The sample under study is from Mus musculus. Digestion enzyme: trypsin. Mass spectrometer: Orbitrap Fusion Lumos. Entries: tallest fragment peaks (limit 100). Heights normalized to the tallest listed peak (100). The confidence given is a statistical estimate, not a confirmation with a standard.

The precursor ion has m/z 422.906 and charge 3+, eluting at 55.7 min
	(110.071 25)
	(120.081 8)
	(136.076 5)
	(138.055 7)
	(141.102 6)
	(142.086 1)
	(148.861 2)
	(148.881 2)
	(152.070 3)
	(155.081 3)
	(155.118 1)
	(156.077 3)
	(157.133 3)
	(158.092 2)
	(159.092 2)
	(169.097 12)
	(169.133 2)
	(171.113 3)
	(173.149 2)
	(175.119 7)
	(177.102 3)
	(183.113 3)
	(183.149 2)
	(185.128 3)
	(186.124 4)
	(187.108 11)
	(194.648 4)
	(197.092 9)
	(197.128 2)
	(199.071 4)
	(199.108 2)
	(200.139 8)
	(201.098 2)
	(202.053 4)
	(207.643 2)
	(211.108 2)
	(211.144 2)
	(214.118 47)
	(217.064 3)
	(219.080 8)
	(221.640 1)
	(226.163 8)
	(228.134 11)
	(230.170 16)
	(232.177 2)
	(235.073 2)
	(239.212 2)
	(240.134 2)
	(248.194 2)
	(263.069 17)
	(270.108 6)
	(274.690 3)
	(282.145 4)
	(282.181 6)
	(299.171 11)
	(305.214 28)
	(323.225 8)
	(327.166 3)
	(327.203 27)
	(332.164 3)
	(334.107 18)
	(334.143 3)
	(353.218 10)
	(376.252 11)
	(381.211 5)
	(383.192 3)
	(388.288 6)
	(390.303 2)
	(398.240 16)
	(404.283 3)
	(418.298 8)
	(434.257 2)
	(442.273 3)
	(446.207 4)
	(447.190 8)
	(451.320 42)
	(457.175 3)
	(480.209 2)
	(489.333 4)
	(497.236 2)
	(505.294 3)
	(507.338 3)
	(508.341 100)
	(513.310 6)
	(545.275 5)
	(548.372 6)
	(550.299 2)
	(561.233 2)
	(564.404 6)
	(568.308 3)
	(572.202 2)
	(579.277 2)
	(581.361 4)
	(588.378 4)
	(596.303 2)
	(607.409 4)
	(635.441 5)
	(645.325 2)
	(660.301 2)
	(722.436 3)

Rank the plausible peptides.
VNLAM[Oxidation]DVGK[TMTpro] 99%

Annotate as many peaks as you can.
451.320  y1
226.163  y1++
508.341  y2
607.409  y3
722.436  y4
214.118  b2
327.203  b3
398.240  b4
545.275  b5
660.301  b6
197.092  b2-NH3
381.211  b4-NH3
596.303  b6-CH4SO
186.124  a2
299.171  int(NLA)
332.164  int(LAM[Oxidation])
334.107  int(AM[Oxidation]D)
446.207  int(NLAM[Oxidation])
447.190  int(LAM[Oxidation]D)
305.214  intact tag

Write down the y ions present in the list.
y1, y2, y3 and y4.

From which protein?
Pyruvate kinase PKM (Pkm, P52480), residues 490 to 498.

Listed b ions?
b2, b3, b4, b5 and b6.